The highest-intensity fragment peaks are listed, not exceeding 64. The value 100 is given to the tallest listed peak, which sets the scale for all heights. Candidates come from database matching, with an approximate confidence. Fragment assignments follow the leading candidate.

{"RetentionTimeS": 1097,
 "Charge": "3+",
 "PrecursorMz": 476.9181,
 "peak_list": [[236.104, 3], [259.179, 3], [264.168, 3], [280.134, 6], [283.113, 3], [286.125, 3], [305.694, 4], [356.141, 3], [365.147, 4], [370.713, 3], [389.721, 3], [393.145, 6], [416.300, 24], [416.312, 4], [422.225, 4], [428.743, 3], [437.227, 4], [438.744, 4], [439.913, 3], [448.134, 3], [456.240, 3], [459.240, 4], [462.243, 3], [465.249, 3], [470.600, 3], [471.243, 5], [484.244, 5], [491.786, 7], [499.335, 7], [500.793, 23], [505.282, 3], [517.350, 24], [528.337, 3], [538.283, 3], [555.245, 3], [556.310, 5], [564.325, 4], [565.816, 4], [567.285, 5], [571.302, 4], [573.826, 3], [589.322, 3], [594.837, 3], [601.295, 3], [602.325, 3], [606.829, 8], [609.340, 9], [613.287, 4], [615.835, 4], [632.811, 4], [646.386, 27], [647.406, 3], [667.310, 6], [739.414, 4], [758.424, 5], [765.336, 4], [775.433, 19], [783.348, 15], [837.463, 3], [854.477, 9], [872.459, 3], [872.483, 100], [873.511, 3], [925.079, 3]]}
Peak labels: 416.30 y3, 517.35 y4, 259.18 y4^2, 646.39 y5, 775.43 y6, 872.48 y7, 500.79 y8^2, 615.84 y10^2, 783.35 b7, 499.34 y4-H2O, 854.48 y7-H2O, 491.79 y8-H2O^2, 556.31 y9-H2O^2, 606.83 y10-H2O^2, 765.34 b7-H2O, 555.25 b10-NH3^2, 471.24 precursor-NH3^3
Peptide matches:
1) [Gln->pyro-Glu]-QSTEKPEETLKR, 99%
PTMs: cyclisation to pyroglutamate on the N-terminus
Elemental formula: C60H101N17O23
Calculated monoisotopic mass: 1427.7256 Da
Precursor mass error: +4.8 ppm
Bond coverage: 7 of 11
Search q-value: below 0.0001
Protein: A-kinase anchor protein 12 (AKAP12, Q02952)
Organism: Homo sapiens

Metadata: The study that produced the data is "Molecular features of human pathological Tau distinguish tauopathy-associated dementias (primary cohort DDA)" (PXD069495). Species: Homo sapiens. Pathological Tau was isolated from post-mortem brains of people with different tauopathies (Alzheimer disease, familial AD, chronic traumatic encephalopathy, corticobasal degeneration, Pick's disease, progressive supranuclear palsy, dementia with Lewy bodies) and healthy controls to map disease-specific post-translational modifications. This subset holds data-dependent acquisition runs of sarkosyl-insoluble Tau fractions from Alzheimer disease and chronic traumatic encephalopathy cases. The sample: material: cerebral cortex; clinical group: chronic traumatic encephalopathy; extract: sarkosyl-insoluble fraction. The protease here was trypsin. Instrument = timsTOF Pro.